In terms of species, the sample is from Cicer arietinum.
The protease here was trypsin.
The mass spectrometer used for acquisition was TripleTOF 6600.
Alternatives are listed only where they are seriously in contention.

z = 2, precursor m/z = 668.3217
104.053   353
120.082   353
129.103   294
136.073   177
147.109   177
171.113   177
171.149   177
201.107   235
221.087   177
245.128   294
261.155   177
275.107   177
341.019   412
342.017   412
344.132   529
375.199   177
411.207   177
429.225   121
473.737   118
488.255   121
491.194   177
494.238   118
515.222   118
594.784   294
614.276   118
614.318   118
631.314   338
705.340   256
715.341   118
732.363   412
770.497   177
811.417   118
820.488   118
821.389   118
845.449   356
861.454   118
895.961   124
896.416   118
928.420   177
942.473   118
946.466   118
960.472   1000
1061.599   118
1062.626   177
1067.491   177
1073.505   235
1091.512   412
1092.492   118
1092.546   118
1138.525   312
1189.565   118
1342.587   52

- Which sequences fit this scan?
  FPMDLTGQGQNK 99%

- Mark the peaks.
  104.05 (imm M), 120.08 (imm F), 129.10 (y1-H2O), 245.13 (b2), 261.16 (y2), 491.19 (b4), 594.78 (y11²⁺), 631.31 (y6), 715.34 (y7-NH3), 732.36 (y7), 845.45 (y8), 960.47 (y9), 1073.51 (y10-H2O), 1091.51 (y10)

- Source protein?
  glucan endo-1,3-beta-D-glucosidase (LOC101503370, A0A1S2XQY2), residues 339 to 350; it is shared, with other genes numbering 1.

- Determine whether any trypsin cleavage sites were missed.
  There are none.

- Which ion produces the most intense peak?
  The peak at m/z 960.472 is assigned to y9, which represents the last 9 residues (DLTGQGQNK), charge 1+.

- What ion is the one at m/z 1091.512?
  Identity of m/z 1091.512: y10 - the last 10 residues (MDLTGQGQNK), charge 1+.